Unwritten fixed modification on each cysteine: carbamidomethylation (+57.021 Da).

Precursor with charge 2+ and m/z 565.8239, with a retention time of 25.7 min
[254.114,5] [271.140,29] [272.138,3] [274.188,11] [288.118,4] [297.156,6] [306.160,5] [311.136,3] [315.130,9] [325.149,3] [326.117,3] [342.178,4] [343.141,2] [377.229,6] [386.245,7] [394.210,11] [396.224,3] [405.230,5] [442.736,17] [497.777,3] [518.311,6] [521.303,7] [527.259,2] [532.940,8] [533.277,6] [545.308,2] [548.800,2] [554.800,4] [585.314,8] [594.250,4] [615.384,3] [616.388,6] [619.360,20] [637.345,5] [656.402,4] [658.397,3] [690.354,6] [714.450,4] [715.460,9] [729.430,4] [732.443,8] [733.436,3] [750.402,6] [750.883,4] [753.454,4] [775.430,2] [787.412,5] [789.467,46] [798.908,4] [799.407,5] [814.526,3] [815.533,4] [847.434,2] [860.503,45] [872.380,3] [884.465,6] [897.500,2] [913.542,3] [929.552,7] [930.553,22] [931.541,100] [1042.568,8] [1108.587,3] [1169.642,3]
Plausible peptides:
- AQAAGLTLVMR (secure, 99%)
Mods: none | Calculated mass: 1129.6278 Da | Bonds covered: 8 of 10 | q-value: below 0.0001 | From protein: Thioredoxin domain protein (MXAN_6602, Q1CY02)
Ions assigned:
306.160 y2
405.230 y3
518.311 y4
619.360 y5
732.443 y6
789.467 y7
860.503 y8
931.541 y9
271.140 b3
342.178 b4
1042.568 y10-NH3
521.303 y10-H2O++
254.114 b3-NH3
325.149 b4-NH3

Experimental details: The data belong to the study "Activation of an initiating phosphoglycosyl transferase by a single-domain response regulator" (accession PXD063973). The biological material was derived from Myxococcus xanthus DK 1622. Sample details: strain: DK1622 background; material: cells. Digestion: trypsin. MS2 spectra: HCD, acquired on Orbitrap Exploris 480.